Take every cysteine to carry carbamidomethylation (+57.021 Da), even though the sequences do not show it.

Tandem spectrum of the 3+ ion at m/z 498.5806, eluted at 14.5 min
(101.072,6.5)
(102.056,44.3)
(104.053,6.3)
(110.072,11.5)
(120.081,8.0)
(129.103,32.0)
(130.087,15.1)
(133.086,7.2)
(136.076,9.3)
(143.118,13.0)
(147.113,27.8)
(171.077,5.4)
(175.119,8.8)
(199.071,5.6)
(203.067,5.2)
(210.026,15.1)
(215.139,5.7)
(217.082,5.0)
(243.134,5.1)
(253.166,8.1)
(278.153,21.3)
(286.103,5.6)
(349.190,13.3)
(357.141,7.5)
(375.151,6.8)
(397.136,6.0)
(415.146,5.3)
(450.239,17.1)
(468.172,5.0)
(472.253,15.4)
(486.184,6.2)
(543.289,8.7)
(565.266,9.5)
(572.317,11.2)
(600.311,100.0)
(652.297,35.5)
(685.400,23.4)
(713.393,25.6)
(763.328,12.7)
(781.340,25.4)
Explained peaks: {"y1": 147.113, "y2": 278.153, "y3": 349.190, "y4": 450.239, "y5": 565.266, "y6": 652.297, "y7": 781.340, "b4": 472.253, "b5": 543.289, "b6": 600.311, "b7": 713.393, "y1-H2O": 129.103, "y1-NH3": 130.087, "y7-H2O": 763.328, "b2-NH3": 253.166, "a6": 572.317, "a7": 685.400, "internal-ES-H2O": 199.071, "internal-SD": 203.067, "internal-LE-CO": 215.139, "internal-ES": 217.082, "internal-LE": 243.134, "internal-SDTA": 375.151, "E immonium": 102.056, "M immonium": 104.053}
Best match: LRSDAGLESDTAMK - 0.99
Mods: none | Precursor error: +0.5 ppm | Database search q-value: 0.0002 | Organism: Homo sapiens | Measured neutral mass: 1492.720 Da

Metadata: The material is from Homo sapiens. Sample conditions: strain: HEK293T; material: cell lysate; genotype: transient expression of GFP; treatment: GFP bait (control); medium: DMEM with 10% fetal bovine serum; extract: GFP-Trap pulldown. Enzyme used for proteolysis: trypsin. Peptides were fragmented with HCD and the spectra were recorded on Orbitrap Fusion Lumos.